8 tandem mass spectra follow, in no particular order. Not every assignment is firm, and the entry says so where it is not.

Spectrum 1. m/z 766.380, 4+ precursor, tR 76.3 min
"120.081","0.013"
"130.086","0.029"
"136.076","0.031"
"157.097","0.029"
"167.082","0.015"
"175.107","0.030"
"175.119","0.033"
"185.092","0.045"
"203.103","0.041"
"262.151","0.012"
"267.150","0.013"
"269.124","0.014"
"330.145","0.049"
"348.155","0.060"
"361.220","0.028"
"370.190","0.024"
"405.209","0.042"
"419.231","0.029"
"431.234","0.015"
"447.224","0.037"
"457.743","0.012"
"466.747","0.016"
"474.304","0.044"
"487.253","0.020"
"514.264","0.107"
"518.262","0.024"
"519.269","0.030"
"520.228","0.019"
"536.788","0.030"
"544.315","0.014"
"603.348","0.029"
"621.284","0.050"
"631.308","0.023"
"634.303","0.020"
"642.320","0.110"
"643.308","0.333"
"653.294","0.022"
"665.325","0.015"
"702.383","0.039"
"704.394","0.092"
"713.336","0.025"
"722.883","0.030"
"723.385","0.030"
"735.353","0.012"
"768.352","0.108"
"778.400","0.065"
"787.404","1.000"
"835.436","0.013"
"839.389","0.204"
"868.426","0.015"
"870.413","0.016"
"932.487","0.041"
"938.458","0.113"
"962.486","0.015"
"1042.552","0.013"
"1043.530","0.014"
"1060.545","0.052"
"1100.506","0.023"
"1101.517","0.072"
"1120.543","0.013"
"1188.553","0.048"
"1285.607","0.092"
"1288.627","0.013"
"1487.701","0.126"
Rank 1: [+43.0058]-HGKVEIIANDQGNRTTPSYVAFTDTER, 90%
Chemical formula: C130H204N40O46; Calculated monoisotopic mass: 3061.4853 Da; Share of listed intensity explained: 41%
Interpreted peaks: [(175.119, "y_1"), (405.209, "y_3"), (621.284, "y_5"), (768.352, "y_6"), (839.389, "y_7"), (938.458, "y_8"), (1101.517, "y_9"), (1188.553, "y_10"), (1285.607, "y_11"), (643.308, "y_11(2+)"), (1487.701, "y_13"), (634.303, "y_11-H2O(2+)"), (735.353, "y_13-H2O(2+)"), (870.413, "y_15-H2O(2+)"), (1288.627, "b_12-NH3"), (330.145, "internal PSY-H2O"), (348.155, "internal PSY"), (419.231, "internal VAFT"), (447.224, "internal PSYV"), (518.262, "internal PSYVA"), (665.325, "internal PSYVAF"), (120.081, "imm. F"), (136.076, "imm. Y")]

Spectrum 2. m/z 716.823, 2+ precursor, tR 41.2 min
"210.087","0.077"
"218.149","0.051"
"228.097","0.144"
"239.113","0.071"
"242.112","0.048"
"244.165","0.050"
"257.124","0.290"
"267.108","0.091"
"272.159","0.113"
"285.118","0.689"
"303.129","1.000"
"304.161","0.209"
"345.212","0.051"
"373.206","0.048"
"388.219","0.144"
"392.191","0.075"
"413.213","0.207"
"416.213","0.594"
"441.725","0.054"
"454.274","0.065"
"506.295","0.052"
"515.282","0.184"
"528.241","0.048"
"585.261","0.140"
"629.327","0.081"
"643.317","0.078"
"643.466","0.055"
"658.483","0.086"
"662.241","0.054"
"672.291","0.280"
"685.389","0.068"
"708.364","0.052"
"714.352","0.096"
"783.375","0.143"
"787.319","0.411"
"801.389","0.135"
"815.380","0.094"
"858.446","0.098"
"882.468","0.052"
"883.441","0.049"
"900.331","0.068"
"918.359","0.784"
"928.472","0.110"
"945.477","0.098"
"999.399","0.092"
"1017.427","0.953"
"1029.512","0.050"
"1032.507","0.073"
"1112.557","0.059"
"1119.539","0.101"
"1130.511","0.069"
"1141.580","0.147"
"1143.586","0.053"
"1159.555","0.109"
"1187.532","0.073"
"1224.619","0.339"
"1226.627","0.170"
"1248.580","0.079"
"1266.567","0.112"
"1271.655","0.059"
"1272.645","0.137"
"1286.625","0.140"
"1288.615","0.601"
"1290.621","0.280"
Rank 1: [+43.0058]-TTGIVMDSGDGVTH, 99%
Chemical formula: C57H93N17O24S; Calculated monoisotopic mass: 1431.6300 Da; Share of listed intensity explained: 56%
Interpreted peaks: [(257.124, "y_2"), (413.213, "y_4"), (528.241, "y_5"), (585.261, "y_6"), (672.291, "y_7"), (787.319, "y_8"), (918.359, "y_9"), (1017.427, "y_10"), (1130.511, "y_11"), (1187.532, "y_12"), (303.129, "b_3"), (416.213, "b_4"), (515.282, "b_5"), (239.113, "y_2-H2O"), (228.097, "b_2-H2O"), (285.118, "b_3-H2O"), (388.219, "a_4"), (272.159, "internal TGI")]

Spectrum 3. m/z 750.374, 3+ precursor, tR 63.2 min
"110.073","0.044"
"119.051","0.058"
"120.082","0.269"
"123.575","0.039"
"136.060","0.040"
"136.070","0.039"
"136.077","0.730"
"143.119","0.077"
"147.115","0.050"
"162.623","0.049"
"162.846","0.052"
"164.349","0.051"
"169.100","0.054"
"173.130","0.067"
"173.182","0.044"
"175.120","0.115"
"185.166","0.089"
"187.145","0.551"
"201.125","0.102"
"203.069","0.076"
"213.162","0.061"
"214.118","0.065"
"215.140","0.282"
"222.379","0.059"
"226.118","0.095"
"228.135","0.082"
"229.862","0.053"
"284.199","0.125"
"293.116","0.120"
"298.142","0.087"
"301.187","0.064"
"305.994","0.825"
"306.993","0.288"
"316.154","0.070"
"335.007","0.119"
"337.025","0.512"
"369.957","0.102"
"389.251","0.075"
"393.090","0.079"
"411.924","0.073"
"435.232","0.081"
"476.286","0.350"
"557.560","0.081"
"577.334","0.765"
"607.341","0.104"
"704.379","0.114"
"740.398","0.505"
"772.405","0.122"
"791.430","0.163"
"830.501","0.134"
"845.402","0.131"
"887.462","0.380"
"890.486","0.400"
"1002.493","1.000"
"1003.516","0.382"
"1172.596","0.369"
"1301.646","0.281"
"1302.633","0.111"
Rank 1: NLEIDSLYEGIDFYTSITR, 99%
Chemical formula: C101H153N23O35; Calculated monoisotopic mass: 2248.0899 Da; Share of listed intensity explained: 56%
Interpreted peaks: [(175.120, "y_1"), (389.251, "y_3"), (476.286, "y_4"), (577.334, "y_5"), (740.398, "y_6"), (887.462, "y_7"), (1002.493, "y_8"), (1172.596, "y_10"), (1301.646, "y_11"), (228.135, "b_2"), (435.232, "y_7-H2O(2+)"), (173.130, "internal SL-CO"), (187.145, "internal IT-CO"), (201.125, "internal SL"), (203.069, "internal DS"), (215.140, "internal IT"), (293.116, "internal YE"), (298.142, "internal IDS-H2O"), (316.154, "internal IDS"), (120.082, "imm. F"), (136.077, "imm. Y")]

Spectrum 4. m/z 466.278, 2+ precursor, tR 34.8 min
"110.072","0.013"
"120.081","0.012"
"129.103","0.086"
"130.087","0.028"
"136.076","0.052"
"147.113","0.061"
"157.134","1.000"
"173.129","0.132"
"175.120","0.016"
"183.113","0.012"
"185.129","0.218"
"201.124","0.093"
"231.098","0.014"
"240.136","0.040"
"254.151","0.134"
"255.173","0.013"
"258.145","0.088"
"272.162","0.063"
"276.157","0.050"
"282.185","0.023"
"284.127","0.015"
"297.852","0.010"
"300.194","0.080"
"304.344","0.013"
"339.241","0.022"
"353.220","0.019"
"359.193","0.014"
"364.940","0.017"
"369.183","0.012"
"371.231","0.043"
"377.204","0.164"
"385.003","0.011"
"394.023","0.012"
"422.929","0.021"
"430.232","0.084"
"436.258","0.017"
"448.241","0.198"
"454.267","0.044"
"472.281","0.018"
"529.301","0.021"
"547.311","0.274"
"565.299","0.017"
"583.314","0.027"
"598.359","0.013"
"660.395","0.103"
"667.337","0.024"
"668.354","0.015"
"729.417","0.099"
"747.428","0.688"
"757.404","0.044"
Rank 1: AISLVATEK, 99%
Chemical formula: C41H74N10O14; Calculated monoisotopic mass: 930.5386 Da; Share of listed intensity explained: 88%
Interpreted peaks: [(147.113, "y_1"), (276.157, "y_2"), (377.204, "y_3"), (448.241, "y_4"), (547.311, "y_5"), (660.395, "y_6"), (747.428, "y_7"), (185.129, "b_2"), (272.162, "b_3"), (129.103, "y_1-H2O"), (130.087, "y_1-NH3"), (258.145, "y_2-H2O"), (359.193, "y_3-H2O"), (430.232, "y_4-H2O"), (529.301, "y_5-H2O"), (729.417, "y_7-H2O"), (254.151, "b_3-H2O"), (157.134, "a_2"), (173.129, "internal IS-CO"), (183.113, "internal IS-H2O"), (201.124, "internal IS"), (231.098, "internal TE"), (282.185, "internal SLV-H2O"), (300.194, "internal SLV"), (371.231, "internal SLVA")]

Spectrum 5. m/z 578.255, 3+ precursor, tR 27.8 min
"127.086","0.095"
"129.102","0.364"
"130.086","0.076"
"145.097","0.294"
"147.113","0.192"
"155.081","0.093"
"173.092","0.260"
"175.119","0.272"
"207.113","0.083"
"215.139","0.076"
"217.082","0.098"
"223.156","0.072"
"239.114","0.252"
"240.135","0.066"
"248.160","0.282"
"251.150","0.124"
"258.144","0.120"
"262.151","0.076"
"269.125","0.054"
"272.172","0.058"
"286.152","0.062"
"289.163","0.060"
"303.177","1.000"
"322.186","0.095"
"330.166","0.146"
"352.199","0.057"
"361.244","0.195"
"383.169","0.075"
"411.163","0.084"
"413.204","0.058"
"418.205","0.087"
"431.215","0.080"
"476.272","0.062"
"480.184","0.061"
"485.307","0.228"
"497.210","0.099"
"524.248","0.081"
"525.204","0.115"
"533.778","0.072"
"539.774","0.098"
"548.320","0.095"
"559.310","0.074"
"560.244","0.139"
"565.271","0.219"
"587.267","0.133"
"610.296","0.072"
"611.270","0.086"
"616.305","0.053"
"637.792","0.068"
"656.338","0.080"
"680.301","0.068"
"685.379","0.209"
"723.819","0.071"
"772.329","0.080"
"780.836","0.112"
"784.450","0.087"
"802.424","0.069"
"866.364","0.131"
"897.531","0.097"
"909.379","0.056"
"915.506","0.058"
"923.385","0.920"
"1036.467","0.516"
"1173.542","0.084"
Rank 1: ATNGDTHLGGEDFDQR, 99%
Chemical formula: C70H105N23O29; Calculated monoisotopic mass: 1731.7449 Da; Share of listed intensity explained: 55%
Interpreted peaks: [(175.119, "y_1"), (303.177, "y_2"), (418.205, "y_3"), (565.271, "y_4"), (680.301, "y_5"), (866.364, "y_7"), (923.385, "y_8"), (1036.467, "y_9"), (587.267, "y_10(2+)"), (637.792, "y_11(2+)"), (723.819, "y_13(2+)"), (780.836, "y_14(2+)"), (173.092, "b_2"), (286.152, "y_2-NH3"), (772.329, "y_14-NH3(2+)"), (155.081, "b_2-H2O"), (269.125, "b_3-H2O"), (145.097, "a_2"), (217.082, "internal DT"), (223.156, "internal HL-CO"), (239.114, "internal TH"), (251.150, "internal HL"), (352.199, "internal THL"), (411.163, "internal GDTH")]

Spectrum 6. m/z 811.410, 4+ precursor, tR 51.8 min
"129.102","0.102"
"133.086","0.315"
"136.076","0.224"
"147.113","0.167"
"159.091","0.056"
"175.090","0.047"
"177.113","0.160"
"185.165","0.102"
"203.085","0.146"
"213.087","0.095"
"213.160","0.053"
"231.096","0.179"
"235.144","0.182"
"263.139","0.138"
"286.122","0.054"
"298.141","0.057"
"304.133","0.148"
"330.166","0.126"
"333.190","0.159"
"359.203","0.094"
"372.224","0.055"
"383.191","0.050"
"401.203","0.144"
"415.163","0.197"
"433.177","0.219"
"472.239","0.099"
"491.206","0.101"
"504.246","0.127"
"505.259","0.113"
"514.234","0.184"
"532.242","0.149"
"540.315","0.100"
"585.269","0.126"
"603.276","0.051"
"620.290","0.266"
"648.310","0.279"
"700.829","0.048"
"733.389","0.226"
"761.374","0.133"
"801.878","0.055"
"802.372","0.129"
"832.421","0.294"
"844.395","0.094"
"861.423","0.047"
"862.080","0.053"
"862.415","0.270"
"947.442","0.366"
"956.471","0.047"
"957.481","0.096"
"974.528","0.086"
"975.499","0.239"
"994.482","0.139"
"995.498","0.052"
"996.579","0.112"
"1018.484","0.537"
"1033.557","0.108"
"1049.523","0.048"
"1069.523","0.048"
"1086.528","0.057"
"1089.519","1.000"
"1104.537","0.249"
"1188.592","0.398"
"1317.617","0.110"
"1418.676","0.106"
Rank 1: DERKLRTFYEKRMATEVAADALGEEWK, 90%
Chemical formula: C142H224N40O45S; Calculated monoisotopic mass: 3241.6190 Da; Share of listed intensity explained: 53%
Interpreted peaks: [(147.113, "y_1"), (333.190, "y_2"), (648.310, "y_5"), (761.374, "y_6"), (832.421, "y_7"), (947.442, "y_8"), (1018.484, "y_9"), (1089.519, "y_10"), (1188.592, "y_11"), (1317.617, "y_12"), (1418.676, "y_13"), (129.102, "y_1-H2O"), (700.829, "y_13-H2O(2+)"), (801.878, "y_15-H2O(2+)"), (802.372, "y_15-NH3(2+)"), (175.090, "internal MA-CO"), (203.085, "internal MA"), (213.087, "internal TE-H2O"), (231.096, "internal TE"), (286.122, "internal MAT-H2O"), (304.133, "internal MAT"), (330.166, "internal TEV"), (401.203, "internal ATEV"), (433.177, "internal MATE"), (136.076, "imm. Y"), (159.091, "imm. W")]

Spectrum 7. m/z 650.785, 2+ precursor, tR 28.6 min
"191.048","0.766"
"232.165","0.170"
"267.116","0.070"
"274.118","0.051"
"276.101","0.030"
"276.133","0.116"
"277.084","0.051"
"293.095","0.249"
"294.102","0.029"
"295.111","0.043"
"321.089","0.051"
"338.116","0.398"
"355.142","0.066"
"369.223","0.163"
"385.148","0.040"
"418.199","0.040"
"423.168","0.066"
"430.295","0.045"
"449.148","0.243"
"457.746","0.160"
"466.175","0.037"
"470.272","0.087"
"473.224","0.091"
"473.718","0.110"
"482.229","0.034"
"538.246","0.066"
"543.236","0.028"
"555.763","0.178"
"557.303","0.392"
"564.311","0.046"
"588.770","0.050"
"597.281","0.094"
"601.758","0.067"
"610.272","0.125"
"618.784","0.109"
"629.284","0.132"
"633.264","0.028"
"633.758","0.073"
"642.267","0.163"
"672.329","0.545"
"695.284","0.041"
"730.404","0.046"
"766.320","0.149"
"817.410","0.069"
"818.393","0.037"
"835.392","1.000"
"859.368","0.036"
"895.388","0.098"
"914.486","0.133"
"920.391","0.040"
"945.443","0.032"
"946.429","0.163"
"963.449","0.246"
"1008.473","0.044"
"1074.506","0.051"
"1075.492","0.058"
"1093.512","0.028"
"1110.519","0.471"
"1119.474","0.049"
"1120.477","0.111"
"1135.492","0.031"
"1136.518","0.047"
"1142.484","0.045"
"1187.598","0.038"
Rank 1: [+43.0058]-M[+15.9949]FKYDSTHGR, 70%
Interpreted peaks: [(963.449, "y_8"), (482.229, "y_8(2+)"), (1110.519, "y_9"), (555.763, "y_9(2+)"), (191.048, "b_1"), (338.116, "b_2"), (945.443, "y_8-H2O"), (946.429, "y_8-NH3"), (473.224, "y_8-H2O(2+)"), (473.718, "y_8-NH3(2+)"), (1093.512, "y_9-NH3"), (274.118, "b_2-CH4SO"), (618.784, "prec-CH4SO(2+)"), (642.267, "prec-NH3(2+)")]

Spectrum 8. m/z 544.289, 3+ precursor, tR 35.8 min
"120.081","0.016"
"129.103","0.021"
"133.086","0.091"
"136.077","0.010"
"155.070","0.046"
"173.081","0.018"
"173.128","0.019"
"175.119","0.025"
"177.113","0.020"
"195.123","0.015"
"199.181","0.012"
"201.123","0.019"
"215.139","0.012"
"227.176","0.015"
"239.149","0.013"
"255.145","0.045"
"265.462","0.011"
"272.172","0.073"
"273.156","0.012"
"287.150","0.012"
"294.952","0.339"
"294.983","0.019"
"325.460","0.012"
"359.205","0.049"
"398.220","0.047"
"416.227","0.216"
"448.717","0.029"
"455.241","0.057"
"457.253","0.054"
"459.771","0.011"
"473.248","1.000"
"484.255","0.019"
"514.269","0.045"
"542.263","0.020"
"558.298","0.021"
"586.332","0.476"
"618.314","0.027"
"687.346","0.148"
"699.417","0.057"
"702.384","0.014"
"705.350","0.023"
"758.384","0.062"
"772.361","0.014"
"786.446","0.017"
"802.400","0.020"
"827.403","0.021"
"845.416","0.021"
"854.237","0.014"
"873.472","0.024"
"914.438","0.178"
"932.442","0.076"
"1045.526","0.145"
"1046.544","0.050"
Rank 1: RSGGVTEASSLLGGSPR, 99%
Chemical formula: C66H115N23O25; Calculated monoisotopic mass: 1629.8434 Da; Share of listed intensity explained: 76%
Interpreted peaks: [(175.119, "y_1"), (272.172, "y_2"), (359.205, "y_3"), (416.227, "y_4"), (473.248, "y_5"), (586.332, "y_6"), (699.417, "y_7"), (786.446, "y_8"), (873.472, "y_9"), (457.253, "b_5"), (558.298, "b_6"), (687.346, "b_7"), (758.384, "b_8"), (845.416, "b_9"), (932.442, "b_10"), (1045.526, "b_11"), (255.145, "y_2-NH3"), (398.220, "y_4-H2O"), (455.241, "y_5-H2O"), (827.403, "b_9-H2O"), (914.438, "b_10-H2O"), (514.269, "b_11-H2O(2+)"), (173.128, "internal VT-CO"), (199.181, "internal LL-CO"), (201.123, "internal VT"), (227.176, "internal LL")]

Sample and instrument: Source organism: Homo sapiens. Fragmentation was done with HCD.